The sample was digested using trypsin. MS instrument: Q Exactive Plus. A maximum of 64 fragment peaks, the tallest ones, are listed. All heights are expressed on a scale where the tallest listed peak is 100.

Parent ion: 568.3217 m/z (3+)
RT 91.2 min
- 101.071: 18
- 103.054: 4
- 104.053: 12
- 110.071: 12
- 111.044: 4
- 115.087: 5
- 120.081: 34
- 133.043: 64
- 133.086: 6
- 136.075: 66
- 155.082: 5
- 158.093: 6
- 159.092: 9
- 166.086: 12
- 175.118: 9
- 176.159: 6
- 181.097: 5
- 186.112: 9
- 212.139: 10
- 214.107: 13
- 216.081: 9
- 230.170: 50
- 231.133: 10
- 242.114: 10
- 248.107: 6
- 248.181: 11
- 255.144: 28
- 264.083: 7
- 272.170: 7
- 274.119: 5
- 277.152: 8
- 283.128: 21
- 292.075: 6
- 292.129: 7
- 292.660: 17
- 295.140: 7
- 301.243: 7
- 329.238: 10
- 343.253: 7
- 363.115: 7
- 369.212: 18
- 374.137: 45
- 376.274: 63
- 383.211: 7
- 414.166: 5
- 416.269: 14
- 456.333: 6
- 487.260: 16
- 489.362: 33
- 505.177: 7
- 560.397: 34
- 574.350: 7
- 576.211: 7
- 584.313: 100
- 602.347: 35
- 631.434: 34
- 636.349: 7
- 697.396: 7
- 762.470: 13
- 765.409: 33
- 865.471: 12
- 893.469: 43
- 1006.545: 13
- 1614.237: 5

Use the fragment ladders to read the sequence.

For precursor m/z 568.3217 and charge 3+: neutral mass 1701.943 Da.

For the y series, read from the C-terminus and start from water plus a proton (19.018):
y1 175.118: +156.100 = R
y2 272.170: +97.052 = P
y ion 487.260: +215.090 = a mass that would fit N + T, or Q + S
y ion 584.313: +97.053 = P
y ion 697.396: +113.083 = L/I
Final y -> MH+: 1005.55 = an open gap

b-ion series, N-terminus onward, starting at 1.007 (a proton):
b1 329.238: +328.231 = V with the terminal +229.16
b2 416.269: +87.031 = S
b3 602.347: +186.078 = W
b4 765.409: +163.062 = Y
b5 893.469: +128.060 = Q
b6 1006.545: +113.076 = L/I

From these steps alone: [TMT6plex]-VSWYQLLP[215.090]PR. L is written for L/I.

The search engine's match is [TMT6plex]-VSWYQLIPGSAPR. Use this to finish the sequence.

- GSA: calculated 215.091, observed 215.090
Whole peptide: calculated 1701.941 Da, measured 1701.943.

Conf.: 0.99
Matched peaks:
m/z 175.118: y1 +R
m/z 272.170: y2 +P
m/z 487.260: y5 +GSA
m/z 584.313: y6 +P
m/z 292.660: y6++
m/z 697.396: y7 +I
m/z 329.238: b1 +[TMT6plex]-V
m/z 416.269: b2 +S
m/z 602.347: b3 +W
m/z 765.409: b4 +Y
m/z 893.469: b5 +Q
m/z 1006.545: b6 +L
m/z 158.093: y1-NH3
m/z 255.144: y2-NH3
m/z 301.243: a1
m/z 574.350: a3
m/z 865.471: a5
m/z 242.114: PGS internal
m/z 101.071: Imm-Q
m/z 136.075: Imm-Y
m/z 159.092: Imm-W
m/z 230.170: intact tag